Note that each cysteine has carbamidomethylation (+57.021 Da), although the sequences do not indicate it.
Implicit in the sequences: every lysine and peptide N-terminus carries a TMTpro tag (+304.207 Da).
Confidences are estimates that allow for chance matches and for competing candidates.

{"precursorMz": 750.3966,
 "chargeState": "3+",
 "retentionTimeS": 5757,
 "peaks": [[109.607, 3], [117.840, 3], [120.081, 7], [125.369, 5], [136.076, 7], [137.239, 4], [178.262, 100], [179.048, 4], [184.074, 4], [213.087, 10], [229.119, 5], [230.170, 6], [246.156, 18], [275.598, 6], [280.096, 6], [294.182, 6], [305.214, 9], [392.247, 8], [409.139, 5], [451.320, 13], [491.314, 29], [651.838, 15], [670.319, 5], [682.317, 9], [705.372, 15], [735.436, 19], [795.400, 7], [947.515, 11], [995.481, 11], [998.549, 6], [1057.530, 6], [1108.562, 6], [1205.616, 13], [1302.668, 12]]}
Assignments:
120.081: F immonium
213.087: PD internal
246.156: y2
305.214: tag ion
392.247: b1
491.314: b2
651.838: y12(2+)
682.317: y6
735.436: b4
795.400: y7
947.515: b6
995.481: y9
1108.562: y10
1205.616: y11
1302.668: y12
Likeliest peptide: SVPFPDPPLAEISFSN(+0.98)AR
Probability correct: 95%
Other contenders: none
Modified residues: deamidation on N16; Calculated monoisotopic mass: 2248.1700 Da; Share of listed intensity explained: 47%; Bond coverage: 10 of 17

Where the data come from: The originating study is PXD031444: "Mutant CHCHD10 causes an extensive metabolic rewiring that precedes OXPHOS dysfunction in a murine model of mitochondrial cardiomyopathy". Origin (species): Mus musculus. The sample: material: heart. For digestion, trypsin was used. Fragmentation by HCD; spectra measured on Orbitrap Fusion Lumos.